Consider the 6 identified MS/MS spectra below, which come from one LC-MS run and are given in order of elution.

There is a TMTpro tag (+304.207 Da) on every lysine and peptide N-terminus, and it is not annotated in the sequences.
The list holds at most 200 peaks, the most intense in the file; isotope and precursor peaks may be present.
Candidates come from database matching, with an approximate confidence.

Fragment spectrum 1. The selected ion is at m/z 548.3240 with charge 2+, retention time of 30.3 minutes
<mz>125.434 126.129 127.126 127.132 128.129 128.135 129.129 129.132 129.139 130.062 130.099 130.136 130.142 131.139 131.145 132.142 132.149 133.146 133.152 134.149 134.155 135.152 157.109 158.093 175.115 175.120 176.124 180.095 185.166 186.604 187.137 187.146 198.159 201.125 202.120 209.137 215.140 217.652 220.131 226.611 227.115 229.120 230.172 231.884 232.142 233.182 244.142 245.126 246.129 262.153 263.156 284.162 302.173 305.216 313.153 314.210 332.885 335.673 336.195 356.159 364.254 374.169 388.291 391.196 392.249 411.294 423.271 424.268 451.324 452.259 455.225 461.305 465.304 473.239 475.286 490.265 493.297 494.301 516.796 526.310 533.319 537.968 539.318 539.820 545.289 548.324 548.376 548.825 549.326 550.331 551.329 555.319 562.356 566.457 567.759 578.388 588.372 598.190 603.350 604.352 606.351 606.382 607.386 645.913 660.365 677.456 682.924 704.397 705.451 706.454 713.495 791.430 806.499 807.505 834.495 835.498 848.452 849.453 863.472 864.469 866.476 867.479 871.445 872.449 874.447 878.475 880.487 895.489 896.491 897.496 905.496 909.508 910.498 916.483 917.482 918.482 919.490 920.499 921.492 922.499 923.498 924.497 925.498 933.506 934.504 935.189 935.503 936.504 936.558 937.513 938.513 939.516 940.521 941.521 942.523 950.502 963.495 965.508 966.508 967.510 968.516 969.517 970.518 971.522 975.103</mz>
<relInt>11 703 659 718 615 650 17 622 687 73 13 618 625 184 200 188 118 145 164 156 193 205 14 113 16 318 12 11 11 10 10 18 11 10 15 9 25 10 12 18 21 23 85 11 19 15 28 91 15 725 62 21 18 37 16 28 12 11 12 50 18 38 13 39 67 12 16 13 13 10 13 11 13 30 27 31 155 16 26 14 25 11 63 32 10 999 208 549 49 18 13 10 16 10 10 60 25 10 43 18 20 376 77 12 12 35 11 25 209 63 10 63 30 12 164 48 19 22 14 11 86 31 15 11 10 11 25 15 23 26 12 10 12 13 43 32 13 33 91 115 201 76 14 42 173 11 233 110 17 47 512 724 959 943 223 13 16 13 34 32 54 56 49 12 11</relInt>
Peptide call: STLVESR
Est. probability: 99%
Molecular formula: C40[13C]7H83N11[15N]2O16
Precursor mass error: +7.1 ppm
Bonds covered: 6 of 6
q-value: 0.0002
Measured neutral mass: 1094.633 Da
Peak labels: 126.129 reporter | 127.126 reporter | 127.132 reporter | 128.129 reporter | 128.135 reporter | 129.129 reporter | 129.132 reporter | 129.139 reporter | 130.136 reporter | 130.142 reporter | 131.139 reporter | 131.145 reporter | 132.142 reporter | 132.149 reporter | 133.146 reporter | 133.152 reporter | 134.149 reporter | 134.155 reporter | 135.152 reporter | 157.109 y1-H2O | 158.093 y1-NH3 | 175.120 y1 | 176.124 y1+i | 244.142 y2-H2O | 245.126 y2-NH3 | 246.129 y2-NH3+i | 262.153 y2 | 263.156 y2+i | 305.216 cleaved tag | 314.210 int. TLV | 364.254 a1 | 374.169 y3-NH3 | 391.196 y3 | 392.249 b1 | 465.304 a2 | 473.239 y4-NH3 | 475.286 b2-H2O | 490.265 y4 | 493.297 b2 | 494.301 b2+i | 539.318 prec-H2O²⁺ | 539.820 prec-H2O²⁺+i | 548.324 prec²⁺ | 548.825 prec²⁺+i | 549.326 prec²⁺+2i | 578.388 a3 | 588.372 b3-H2O | 603.350 y5 | 604.352 y5+i | 606.382 b3 | 607.386 b3+i | 677.456 a4 | 704.397 y6 | 705.451 b4 | 706.454 b4+i | 806.499 a5 | 807.505 a5+i | 834.495 b5 | 835.498 b5+i

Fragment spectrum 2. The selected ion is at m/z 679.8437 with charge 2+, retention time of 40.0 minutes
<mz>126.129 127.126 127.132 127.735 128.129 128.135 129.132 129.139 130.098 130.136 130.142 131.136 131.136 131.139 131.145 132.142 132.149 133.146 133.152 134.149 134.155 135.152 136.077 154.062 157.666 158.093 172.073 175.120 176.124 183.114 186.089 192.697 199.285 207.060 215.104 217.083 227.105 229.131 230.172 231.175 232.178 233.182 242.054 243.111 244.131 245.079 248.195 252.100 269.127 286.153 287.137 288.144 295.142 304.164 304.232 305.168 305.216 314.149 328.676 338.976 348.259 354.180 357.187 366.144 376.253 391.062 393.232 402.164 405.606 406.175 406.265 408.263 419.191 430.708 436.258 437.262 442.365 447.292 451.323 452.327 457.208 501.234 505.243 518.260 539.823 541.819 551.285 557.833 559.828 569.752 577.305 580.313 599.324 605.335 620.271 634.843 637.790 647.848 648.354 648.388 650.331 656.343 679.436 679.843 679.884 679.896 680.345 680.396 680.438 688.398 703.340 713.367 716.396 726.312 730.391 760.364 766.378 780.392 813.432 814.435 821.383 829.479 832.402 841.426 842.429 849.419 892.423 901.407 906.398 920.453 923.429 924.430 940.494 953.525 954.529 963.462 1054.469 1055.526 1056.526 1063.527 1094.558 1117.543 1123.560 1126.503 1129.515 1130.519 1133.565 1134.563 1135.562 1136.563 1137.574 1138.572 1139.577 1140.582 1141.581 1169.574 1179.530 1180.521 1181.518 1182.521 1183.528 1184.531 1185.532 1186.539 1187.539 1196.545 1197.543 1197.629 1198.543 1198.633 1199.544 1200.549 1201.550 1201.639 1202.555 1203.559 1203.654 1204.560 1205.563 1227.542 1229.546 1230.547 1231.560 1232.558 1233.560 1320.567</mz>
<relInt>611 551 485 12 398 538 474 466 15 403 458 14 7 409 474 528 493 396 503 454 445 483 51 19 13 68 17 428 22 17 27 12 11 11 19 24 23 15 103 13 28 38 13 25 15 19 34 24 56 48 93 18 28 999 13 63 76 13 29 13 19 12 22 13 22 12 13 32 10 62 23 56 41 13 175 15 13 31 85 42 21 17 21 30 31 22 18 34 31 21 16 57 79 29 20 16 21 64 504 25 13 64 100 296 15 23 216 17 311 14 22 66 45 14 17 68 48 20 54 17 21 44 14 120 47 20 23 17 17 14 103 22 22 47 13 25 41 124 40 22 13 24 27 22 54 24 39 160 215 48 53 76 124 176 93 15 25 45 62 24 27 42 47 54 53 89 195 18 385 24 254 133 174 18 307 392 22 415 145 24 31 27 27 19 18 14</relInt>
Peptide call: MYGGQVDER
Est. probability: 99%
Molecular formula: C51[13C]7H92N14[15N]2O19S
Precursor mass error: +7.9 ppm
Bonds covered: 8 of 8
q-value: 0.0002
Measured neutral mass: 1357.673 Da
Peak labels: 126.129 reporter | 127.126 reporter | 127.132 reporter | 128.129 reporter | 128.135 reporter | 129.132 reporter | 129.139 reporter | 130.136 reporter | 130.142 reporter | 131.136 reporter | 131.136 reporter | 131.139 reporter | 131.145 reporter | 132.142 reporter | 132.149 reporter | 133.146 reporter | 133.152 reporter | 134.149 reporter | 134.155 reporter | 135.152 reporter | 136.077 imm. Y | 158.093 y1-NH3 | 175.120 y1 | 176.124 y1+i | 243.111 int. GGQ | 286.153 y2-H2O | 287.137 y2-NH3 | 304.164 y2 | 305.168 y2+i | 305.216 cleaved tag | 402.164 y3-NH3 | 406.175 int. YGGQ | 408.263 a1 | 419.191 y3 | 436.258 b1 | 437.262 b1+i | 501.234 y4-NH3 | 518.260 y4 | 599.324 b2 | 656.343 b3 | 679.843 prec²⁺ | 680.345 prec²⁺+i | 703.340 y6 | 713.367 b4 | 760.364 y7 | 813.432 a5 | 814.435 a5+i | 841.426 b5 | 842.429 b5+i | 906.398 y8-NH3 | 923.429 y8 | 924.430 y8+i | 940.494 b6 | 1055.526 b7 | 1056.526 b7+i

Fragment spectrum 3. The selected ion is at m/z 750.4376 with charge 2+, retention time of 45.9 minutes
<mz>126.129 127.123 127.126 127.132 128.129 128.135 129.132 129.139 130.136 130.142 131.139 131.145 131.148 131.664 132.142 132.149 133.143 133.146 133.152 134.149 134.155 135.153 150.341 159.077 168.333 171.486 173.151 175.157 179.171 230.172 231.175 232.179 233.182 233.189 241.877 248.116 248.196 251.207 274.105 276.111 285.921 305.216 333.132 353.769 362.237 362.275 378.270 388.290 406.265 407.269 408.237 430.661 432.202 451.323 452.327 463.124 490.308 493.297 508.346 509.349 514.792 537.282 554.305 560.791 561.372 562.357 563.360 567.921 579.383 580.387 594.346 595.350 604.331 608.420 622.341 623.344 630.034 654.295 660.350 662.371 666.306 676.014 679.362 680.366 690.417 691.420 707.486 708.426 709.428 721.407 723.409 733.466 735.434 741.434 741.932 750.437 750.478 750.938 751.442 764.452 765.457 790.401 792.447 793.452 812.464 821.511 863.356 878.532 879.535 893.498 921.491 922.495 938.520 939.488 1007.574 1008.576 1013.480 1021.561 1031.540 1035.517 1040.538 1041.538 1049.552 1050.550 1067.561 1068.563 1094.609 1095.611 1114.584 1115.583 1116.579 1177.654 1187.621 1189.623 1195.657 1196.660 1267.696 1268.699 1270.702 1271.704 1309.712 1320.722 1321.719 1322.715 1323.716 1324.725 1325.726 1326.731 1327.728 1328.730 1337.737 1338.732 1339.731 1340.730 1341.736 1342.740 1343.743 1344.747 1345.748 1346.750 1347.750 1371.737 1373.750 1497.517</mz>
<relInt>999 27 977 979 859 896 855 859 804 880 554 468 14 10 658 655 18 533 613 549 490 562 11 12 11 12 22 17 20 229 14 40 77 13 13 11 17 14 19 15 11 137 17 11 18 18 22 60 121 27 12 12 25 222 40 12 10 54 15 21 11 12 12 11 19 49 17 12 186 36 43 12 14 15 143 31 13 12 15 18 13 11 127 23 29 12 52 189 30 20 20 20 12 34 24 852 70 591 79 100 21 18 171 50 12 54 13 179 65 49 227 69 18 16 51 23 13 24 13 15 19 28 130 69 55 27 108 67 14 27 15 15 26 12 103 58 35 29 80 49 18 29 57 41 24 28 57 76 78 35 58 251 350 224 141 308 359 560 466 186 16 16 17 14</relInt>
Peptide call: TSEGLEQK
Est. probability: 99%
Molecular formula: C52[13C]14H112N12[15N]4O22
Precursor mass error: +7.9 ppm
Bonds covered: 7 of 7
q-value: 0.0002
Measured neutral mass: 1498.861 Da
Peak labels: 126.129 reporter | 127.123 reporter | 127.126 reporter | 127.132 reporter | 128.129 reporter | 128.135 reporter | 129.132 reporter | 129.139 reporter | 130.136 reporter | 130.142 reporter | 131.139 reporter | 131.145 reporter | 131.148 reporter | 132.142 reporter | 132.149 reporter | 133.143 reporter | 133.146 reporter | 133.152 reporter | 134.149 reporter | 134.155 reporter | 135.153 reporter | 274.105 int. SEG | 305.216 cleaved tag | 378.270 a1 | 406.265 b1 | 407.269 b1+i | 451.323 y1 | 452.327 y1+i | 493.297 b2 | 561.372 y2-H2O | 562.357 y2-NH3 | 563.360 y2-NH3+i | 579.383 y2 | 580.387 y2+i | 594.346 a3 | 595.350 a3+i | 604.331 b3-H2O | 622.341 b3 | 623.344 b3+i | 679.362 b4 | 680.366 b4+i | 690.417 y3-H2O | 691.420 y3-H2O+i | 708.426 y3 | 709.428 y3+i | 741.434 prec-H2O²⁺ | 741.932 prec-H2O²⁺+i | 750.437 prec²⁺ | 750.938 prec²⁺+i | 751.442 prec²⁺+2i | 764.452 a5 | 765.457 a5+i | 792.447 b5 | 793.452 b5+i | 821.511 y4 | 878.532 y5 | 879.535 y5+i | 893.498 a6 | 921.491 b6 | 922.495 b6+i | 1007.574 y6 | 1008.576 y6+i | 1021.561 a7 | 1031.540 b7-H2O | 1049.552 b7 | 1050.550 b7+i | 1094.609 y7 | 1095.611 y7+i

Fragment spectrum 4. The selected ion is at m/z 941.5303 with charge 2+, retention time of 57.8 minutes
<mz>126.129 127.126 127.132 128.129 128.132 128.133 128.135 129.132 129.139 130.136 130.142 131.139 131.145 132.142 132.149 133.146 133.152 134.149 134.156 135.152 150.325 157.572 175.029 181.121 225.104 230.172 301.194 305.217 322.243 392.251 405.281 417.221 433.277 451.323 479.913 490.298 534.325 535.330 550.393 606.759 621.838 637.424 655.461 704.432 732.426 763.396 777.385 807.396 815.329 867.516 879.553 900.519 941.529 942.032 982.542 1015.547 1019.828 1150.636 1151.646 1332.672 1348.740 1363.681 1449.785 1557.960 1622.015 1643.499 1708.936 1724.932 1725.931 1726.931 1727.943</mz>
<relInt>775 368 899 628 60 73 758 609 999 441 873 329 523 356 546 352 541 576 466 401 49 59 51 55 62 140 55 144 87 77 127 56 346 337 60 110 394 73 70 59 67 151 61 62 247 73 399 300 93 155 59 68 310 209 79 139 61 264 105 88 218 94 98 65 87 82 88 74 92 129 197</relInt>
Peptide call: QTPTPADTESVK
Est. probability: 99%
Molecular formula: C69[13C]14H138N16[15N]4O28
Precursor mass error: +6.4 ppm
Bonds covered: 8 of 11
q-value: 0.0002
Measured neutral mass: 1881.046 Da
Peak labels: 126.129 reporter | 127.126 reporter | 127.132 reporter | 128.129 reporter | 128.132 reporter | 128.133 reporter | 128.135 reporter | 129.132 reporter | 129.139 reporter | 130.136 reporter | 130.142 reporter | 131.139 reporter | 131.145 reporter | 132.142 reporter | 132.149 reporter | 133.146 reporter | 133.152 reporter | 134.149 reporter | 134.156 reporter | 135.152 reporter | 305.217 cleaved tag | 405.281 a1 | 433.277 b1 | 451.323 y1 | 534.325 b2 | 535.330 b2+i | 550.393 y2 | 637.424 y3 | 704.432 a4 | 732.426 b4 | 867.516 y5 | 900.519 b6 | 941.529 prec²⁺ | 942.032 prec²⁺+i | 982.542 y6 | 1015.547 b7 | 1150.636 y8 | 1151.646 y8+i | 1332.672 b10 | 1348.740 y10 | 1449.785 y11

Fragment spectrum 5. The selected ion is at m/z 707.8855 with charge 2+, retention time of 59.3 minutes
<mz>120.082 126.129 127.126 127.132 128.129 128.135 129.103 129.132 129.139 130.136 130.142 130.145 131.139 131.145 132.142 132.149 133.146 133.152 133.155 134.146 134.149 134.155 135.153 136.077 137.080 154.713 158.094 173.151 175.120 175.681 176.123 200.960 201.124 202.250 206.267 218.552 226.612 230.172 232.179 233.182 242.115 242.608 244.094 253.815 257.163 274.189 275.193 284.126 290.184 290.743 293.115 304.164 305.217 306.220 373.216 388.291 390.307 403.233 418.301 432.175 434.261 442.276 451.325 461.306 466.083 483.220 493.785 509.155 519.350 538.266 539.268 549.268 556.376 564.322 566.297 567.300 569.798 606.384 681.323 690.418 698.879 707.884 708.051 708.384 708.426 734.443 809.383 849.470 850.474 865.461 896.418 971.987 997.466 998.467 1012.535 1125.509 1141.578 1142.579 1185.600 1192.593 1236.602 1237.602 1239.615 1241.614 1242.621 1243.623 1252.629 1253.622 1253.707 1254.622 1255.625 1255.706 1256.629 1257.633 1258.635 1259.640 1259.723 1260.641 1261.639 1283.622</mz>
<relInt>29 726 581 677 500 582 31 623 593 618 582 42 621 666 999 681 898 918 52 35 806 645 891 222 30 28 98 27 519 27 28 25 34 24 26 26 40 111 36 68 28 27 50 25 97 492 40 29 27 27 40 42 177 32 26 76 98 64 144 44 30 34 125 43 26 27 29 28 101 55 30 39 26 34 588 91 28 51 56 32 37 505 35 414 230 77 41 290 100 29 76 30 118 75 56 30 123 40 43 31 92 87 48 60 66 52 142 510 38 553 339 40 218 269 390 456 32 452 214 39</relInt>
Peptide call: LTSQDYEVR
Est. probability: 99%
Molecular formula: C55[13C]7H100N14[15N]2O21
Precursor mass error: +9.9 ppm
Bonds covered: 8 of 8
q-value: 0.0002
Measured neutral mass: 1413.756 Da
Peak labels: 126.129 reporter | 127.126 reporter | 127.132 reporter | 128.129 reporter | 128.135 reporter | 129.132 reporter | 129.139 reporter | 130.136 reporter | 130.142 reporter | 130.145 reporter | 131.139 reporter | 131.145 reporter | 132.142 reporter | 132.149 reporter | 133.146 reporter | 133.152 reporter | 133.155 reporter | 134.146 reporter | 134.149 reporter | 134.155 reporter | 135.153 reporter | 136.077 imm. Y | 137.080 imm. Y+i | 158.094 y1-NH3 | 175.120 y1 | 176.123 y1+i | 244.094 int. QD | 257.163 y2-NH3 | 274.189 y2 | 275.193 y2+i | 293.115 int. YE | 305.217 cleaved tag | 306.220 cleaved tag+i | 390.307 a1 | 403.233 y3 | 418.301 b1 | 432.175 int. TSQD | 519.350 b2 | 549.268 y4-NH3 | 566.297 y4 | 567.300 y4+i | 606.384 b3 | 681.323 y5 | 698.879 prec-H2O²⁺ | 707.884 prec²⁺ | 708.384 prec²⁺+i | 734.443 b4 | 809.383 y6 | 849.470 b5 | 850.474 b5+i | 896.418 y7 | 997.466 y8 | 998.467 y8+i | 1012.535 b6 | 1141.578 b7 | 1142.579 b7+i

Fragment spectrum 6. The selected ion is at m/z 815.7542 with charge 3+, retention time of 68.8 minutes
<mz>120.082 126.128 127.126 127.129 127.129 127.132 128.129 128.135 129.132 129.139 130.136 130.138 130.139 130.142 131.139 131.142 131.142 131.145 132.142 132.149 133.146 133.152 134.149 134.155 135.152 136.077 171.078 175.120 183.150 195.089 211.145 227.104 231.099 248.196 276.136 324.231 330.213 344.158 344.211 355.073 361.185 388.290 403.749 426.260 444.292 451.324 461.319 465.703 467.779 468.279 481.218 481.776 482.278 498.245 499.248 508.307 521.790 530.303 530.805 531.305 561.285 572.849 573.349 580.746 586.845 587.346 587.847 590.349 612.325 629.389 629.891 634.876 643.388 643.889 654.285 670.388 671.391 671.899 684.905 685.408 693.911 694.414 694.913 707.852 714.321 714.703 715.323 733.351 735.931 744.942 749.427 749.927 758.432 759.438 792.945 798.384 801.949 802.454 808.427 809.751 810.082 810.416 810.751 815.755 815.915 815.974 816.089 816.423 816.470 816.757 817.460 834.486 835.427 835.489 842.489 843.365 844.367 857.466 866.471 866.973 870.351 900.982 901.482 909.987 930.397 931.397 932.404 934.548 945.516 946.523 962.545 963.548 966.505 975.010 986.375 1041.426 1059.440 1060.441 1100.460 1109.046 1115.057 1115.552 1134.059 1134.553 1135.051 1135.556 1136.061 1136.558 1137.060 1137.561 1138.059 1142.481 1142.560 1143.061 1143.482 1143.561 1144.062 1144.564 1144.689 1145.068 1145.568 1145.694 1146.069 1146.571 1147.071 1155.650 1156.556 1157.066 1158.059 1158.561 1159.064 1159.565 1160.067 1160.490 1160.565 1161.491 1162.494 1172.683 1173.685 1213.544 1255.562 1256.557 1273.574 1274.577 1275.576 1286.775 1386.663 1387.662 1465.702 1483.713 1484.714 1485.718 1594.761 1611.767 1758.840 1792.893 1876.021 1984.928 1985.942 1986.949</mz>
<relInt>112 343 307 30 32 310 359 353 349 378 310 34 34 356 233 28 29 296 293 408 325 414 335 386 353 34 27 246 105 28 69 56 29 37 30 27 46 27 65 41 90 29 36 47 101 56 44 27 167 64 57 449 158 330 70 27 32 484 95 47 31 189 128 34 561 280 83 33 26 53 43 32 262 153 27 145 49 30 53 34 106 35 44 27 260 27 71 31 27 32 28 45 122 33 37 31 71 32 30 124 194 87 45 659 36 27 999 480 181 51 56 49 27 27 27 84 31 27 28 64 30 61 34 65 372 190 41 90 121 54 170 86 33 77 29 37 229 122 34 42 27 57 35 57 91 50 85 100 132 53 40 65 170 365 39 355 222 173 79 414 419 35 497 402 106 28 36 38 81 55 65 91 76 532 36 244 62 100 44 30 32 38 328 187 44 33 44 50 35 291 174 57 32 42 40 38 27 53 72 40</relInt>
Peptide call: RPEFQPLLTESESEHGER
Est. probability: 99%
Molecular formula: C99[13C]7H166N28[15N]2O36
Precursor mass error: +6.2 ppm
Bonds covered: 15 of 17
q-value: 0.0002
Measured neutral mass: 2444.241 Da
Peak labels: 120.082 imm. F | 126.128 reporter | 127.126 reporter | 127.129 reporter | 127.129 reporter | 127.132 reporter | 128.129 reporter | 128.135 reporter | 129.132 reporter | 129.139 reporter | 130.136 reporter | 130.138 reporter | 130.139 reporter | 130.142 reporter | 131.139 reporter | 131.142 reporter | 131.142 reporter | 131.145 reporter | 132.142 reporter | 132.149 reporter | 133.146 reporter | 133.152 reporter | 134.149 reporter | 134.155 reporter | 135.152 reporter | 175.120 y1 | 183.150 int. PL-CO | 195.089 int. HG | 211.145 int. PL | 227.104 int. PE | 231.099 int. TE | 276.136 int. FQ | 324.231 int. PLL | 344.158 y3-NH3 | 344.211 b3²⁺ | 361.185 y3 | 461.319 b1 | 465.703 y8²⁺ | 481.218 y4-NH3 | 481.776 b5²⁺ | 482.278 b5²⁺+i | 498.245 y4 | 499.248 y4+i | 521.790 b6-NH3²⁺ | 530.303 b6²⁺ | 530.805 b6²⁺+i | 531.305 b6²⁺+2i | 580.746 y10²⁺ | 586.845 b7²⁺ | 587.346 b7²⁺+i | 587.847 b7²⁺+2i | 634.876 b8-NH3²⁺ | 643.388 b8²⁺ | 643.889 b8²⁺+i | 670.388 b3-NH3 | 671.391 b3-NH3+i | 684.905 b9-H2O²⁺ | 685.408 b9-H2O²⁺+i | 693.911 b9²⁺ | 694.414 b9²⁺+i | 694.913 b9²⁺+2i | 714.321 y6 | 715.323 y6+i | 733.351 y13-H2O²⁺ | 749.427 b10-H2O²⁺ | 749.927 b10-NH3²⁺ | 758.432 b10²⁺ | 792.945 b11-H2O²⁺ | 801.949 b11²⁺ | 802.454 b11²⁺+i | 809.751 prec-H2O³⁺ | 810.082 prec-H2O³⁺+i | 810.416 prec-H2O³⁺+2i | 810.751 prec-H2O³⁺+3i | 815.755 prec³⁺ | 816.089 prec³⁺+i | 816.423 prec³⁺+2i | 816.757 prec³⁺+3i | 817.460 b4-NH3 | 834.486 b4 | 835.489 b4+i | 843.365 y7 | 844.367 y7+i | 857.466 b12-H2O²⁺ | 866.471 b12²⁺ | 900.982 b13-H2O²⁺ | 901.482 b13-H2O²⁺+i | 909.987 b13²⁺ | 930.397 y8 | 931.397 y8+i | 932.404 y8+2i | 934.548 a5 | 945.516 b5-NH3 | 946.523 b5-NH3+i | 962.545 b5 | 963.548 b5+i | 1041.426 y9-H2O | 1059.440 y9 | 1060.441 y9+i | 1142.481 y10-H2O | 1143.482 y10-H2O+i | 1144.689 a7 | 1145.694 a7+i | 1155.650 b7-NH3 | 1160.490 y10 | 1161.491 y10+i | 1162.494 y10+2i | 1172.683 b7 | 1173.685 b7+i | 1255.562 y11-H2O | 1256.557 y11-NH3 | 1273.574 y11 | 1274.577 y11+i | 1275.576 y11+2i | 1386.663 y12 | 1387.662 y12+i | 1465.702 y13-H2O | 1483.713 y13 | 1484.714 y13+i | 1485.718 y13+2i | 1611.767 y14 | 1758.840 y15 | 1984.928 y17 | 1985.942 y17+i | 1986.949 y17+2i

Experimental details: The origin of the sample is Mus musculus. The study examines how protein solubility in mouse cerebellum changes with age, profiling soluble and insoluble (insolubilome) tissue fractions. Samples were pooled in one 18-plex TMT set, and each run is one basic pH reverse phase fraction of that pooled mix. The sample: run type: fraction series; material: cerebellum; fraction: 54. Proteins were cut into peptides with trypsin. Fragmentation: HCD; instrument: Orbitrap Exploris 480.